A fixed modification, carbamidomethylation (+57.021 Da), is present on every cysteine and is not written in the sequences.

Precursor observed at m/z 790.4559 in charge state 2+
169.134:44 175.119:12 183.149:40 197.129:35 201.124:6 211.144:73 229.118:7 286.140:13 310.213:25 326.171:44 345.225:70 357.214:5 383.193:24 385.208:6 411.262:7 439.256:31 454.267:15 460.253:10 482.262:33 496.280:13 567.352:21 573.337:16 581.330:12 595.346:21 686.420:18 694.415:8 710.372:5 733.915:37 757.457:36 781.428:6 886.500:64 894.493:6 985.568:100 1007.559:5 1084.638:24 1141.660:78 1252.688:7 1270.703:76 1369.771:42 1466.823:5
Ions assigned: 175.119 (y1 +R), 345.225 (y3 +GI), 460.253 (y4 +D), 573.337 (y5 +I), 686.420 (y6 +I), 757.457 (y7 +A), 886.500 (y8 +E), 985.568 (y9 +V), 1084.638 (y10 +V), 1141.660 (y11 +G), 1270.703 (y12 +E), 1369.771 (y13 +V), 1466.823 (y14 +P), 733.915 (y14++), 211.144 (b2 +LP), 310.213 (b3 +V), 439.256 (b4 +E), 496.280 (b5 +G), 595.346 (b6 +V), 694.415 (b7 +V), 894.493 (b9 +EA), 1252.688 (y12-H2O), 183.149 (a2), 411.262 (a4), 567.352 (a6), 169.134 (internal PV-CO), 197.129 (internal PV), 201.124 (internal VE-CO), 229.118 (internal VE), 286.140 (internal VEG), 326.171 (internal PVE), 383.193 (internal PVEG), 385.208 (internal VEGV), 482.262 (internal PVEGV), 581.330 (internal PVEGVV)
Sequences that fit:
1. LPVEGVVEAIIDGIR (confidence 99%)
Error: -0.5 ppm
Share of listed intensity explained: 97%
Bonds covered: 13 of 14
Protein match: Adenosine deaminase (add, Q7N4H5)
Position in protein: 110-124
Observed mass: 1578.897 Da
Stretches of unproven order: G13-I14

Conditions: Sample: Photorhabdus laumondii. The study examines how the Hfq-dependent small RNA ArcZ controls specialized metabolite production in entomopathogenic bacteria by base-pairing with the mRNA of the repressor HexA. Label-free proteomics of bacterial cell pellets was used alongside transcriptomics to describe the regulon. The digest was prepared with trypsin. Mass spectrometer used: Q Exactive.